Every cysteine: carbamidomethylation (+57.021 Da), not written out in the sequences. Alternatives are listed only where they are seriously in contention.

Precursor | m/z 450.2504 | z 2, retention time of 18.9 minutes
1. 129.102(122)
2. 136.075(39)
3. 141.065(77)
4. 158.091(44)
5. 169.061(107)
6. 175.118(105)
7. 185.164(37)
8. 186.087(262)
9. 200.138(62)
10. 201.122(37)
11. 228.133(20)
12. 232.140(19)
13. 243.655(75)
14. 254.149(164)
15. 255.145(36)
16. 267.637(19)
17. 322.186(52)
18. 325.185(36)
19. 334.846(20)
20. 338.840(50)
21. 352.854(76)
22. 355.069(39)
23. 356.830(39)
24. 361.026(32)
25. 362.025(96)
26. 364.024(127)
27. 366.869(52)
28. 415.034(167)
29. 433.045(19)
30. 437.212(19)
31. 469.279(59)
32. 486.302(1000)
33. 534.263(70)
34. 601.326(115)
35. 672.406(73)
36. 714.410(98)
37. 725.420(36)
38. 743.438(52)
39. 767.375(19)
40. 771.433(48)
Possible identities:
  ANLDPLTR | 99%
Modified residues: none
Mass error: -1.1 ppm
Matched intensity: 54%
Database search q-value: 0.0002
Measured neutral mass: 898.486 Da
Order taken from the database: A1-N2, P5-T7
Matched peaks: 486.30 is y4, 186.09 is b2, 601.33 is y5, 169.06 is b2-NH3, 175.12 is y1, 714.41 is y6, 243.66 is y4^2, 200.14 is internal NL-CO, 469.28 is y4-NH3, 158.09 is a2, 228.13 is internal NL

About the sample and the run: The material is from Arabidopsis thaliana. The peptides result from digestion with trypsin. Acquisition details: instrument Orbitrap Fusion Lumos, fragmentation HCD.